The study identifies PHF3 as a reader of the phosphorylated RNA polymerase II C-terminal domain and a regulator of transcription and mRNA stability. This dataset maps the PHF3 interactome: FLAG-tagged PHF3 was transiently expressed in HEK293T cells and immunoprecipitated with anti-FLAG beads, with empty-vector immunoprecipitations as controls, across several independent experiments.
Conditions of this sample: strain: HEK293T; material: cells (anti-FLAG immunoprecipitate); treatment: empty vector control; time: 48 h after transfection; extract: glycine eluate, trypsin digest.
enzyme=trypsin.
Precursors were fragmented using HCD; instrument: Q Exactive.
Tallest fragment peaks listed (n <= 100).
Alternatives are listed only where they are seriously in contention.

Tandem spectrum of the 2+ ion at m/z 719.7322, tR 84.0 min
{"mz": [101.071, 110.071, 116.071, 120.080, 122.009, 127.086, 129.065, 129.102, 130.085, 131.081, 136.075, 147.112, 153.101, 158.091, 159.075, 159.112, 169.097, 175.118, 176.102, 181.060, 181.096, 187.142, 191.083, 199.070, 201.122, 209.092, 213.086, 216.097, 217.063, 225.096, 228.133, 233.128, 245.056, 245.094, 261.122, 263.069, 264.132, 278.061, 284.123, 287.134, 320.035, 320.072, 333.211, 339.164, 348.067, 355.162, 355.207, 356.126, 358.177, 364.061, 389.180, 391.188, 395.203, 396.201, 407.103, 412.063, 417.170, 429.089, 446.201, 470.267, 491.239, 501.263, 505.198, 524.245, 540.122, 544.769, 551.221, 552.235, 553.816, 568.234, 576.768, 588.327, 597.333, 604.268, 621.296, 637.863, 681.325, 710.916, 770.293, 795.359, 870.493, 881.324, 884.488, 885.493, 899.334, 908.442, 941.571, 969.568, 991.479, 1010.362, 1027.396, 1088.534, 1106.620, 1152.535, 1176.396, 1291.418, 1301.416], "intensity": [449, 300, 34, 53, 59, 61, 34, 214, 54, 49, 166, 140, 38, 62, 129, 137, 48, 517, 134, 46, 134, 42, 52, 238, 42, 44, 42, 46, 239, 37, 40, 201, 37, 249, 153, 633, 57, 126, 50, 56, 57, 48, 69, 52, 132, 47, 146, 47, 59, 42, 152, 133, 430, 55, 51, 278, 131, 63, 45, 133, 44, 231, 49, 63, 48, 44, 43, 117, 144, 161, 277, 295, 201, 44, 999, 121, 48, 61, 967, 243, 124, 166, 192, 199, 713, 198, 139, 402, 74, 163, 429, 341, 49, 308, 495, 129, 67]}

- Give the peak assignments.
  - 101.071: Q immonium
- 136.075: Y immonium
- 158.091: y1-NH3
- 175.118: y1
- 199.070: b2-CH4SO
- 245.056: b2-H2O
- 263.069: b2
- 278.061: int. C[Methylthio]Q
- 284.123: int. PEG
- 348.067: b3-CH4SO
- 395.203: y3
- 407.103: int. C[Methylthio]QE
- 412.063: b3
- 505.198: y8-H2O^2
- 524.245: y4
- 540.122: b4
- 604.268: y5-NH3
- 621.296: y5
- 770.293: y6
- 881.324: y7-H2O
- 899.334: y7
- 1010.362: y8-NH3
- 1027.396: y8
- 1176.396: y9
- 1291.418: y10

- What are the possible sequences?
  M[Oxidation]DC[Methylthio]QEC[Methylthio]PEGYR
Conf.: 99%

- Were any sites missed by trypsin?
  No missed sites.